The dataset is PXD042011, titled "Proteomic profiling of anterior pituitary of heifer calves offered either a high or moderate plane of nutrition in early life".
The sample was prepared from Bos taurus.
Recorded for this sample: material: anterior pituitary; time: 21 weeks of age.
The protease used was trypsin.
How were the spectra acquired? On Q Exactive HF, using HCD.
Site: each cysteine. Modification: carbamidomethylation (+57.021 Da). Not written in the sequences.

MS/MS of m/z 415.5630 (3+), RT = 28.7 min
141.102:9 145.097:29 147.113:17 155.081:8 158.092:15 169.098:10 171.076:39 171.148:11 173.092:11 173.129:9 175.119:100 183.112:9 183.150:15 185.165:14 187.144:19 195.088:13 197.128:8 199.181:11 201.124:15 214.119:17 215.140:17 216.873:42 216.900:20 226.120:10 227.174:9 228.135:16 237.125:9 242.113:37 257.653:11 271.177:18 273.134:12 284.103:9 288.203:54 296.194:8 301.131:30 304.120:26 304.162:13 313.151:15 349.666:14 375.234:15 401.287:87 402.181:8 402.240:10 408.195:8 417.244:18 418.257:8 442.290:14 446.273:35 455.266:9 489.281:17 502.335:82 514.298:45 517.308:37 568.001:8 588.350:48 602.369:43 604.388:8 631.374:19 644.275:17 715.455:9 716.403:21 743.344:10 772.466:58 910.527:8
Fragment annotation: 175.119 y1 +R, 288.203 y2 +L, 401.287 y3 +L, 502.335 y4 +T, 772.466 y7 +GNV, 455.266 y8(2+) +H, 173.092 b2 +AT, 644.275 b6, 743.344 b7 +V, 158.092 y1-NH3, 271.177 y2-NH3, 155.081 b2-H2O, 145.097 a2
Leading candidate: ATYHGNVTLLR
P(correct): 99%
Formula: C55H89N17O16
Calculated mass: 1243.6673 Da
Mass error: -0.1 ppm
Share of listed intensity explained: 36%
Bonds covered: 8 of 10
From protein: Fatty acid synthase (FASN, Q71SP7)
Location: 2439-2449
Precursor neutral mass: 1243.667 Da
Stretches of unproven order: A1-T2, G5-N6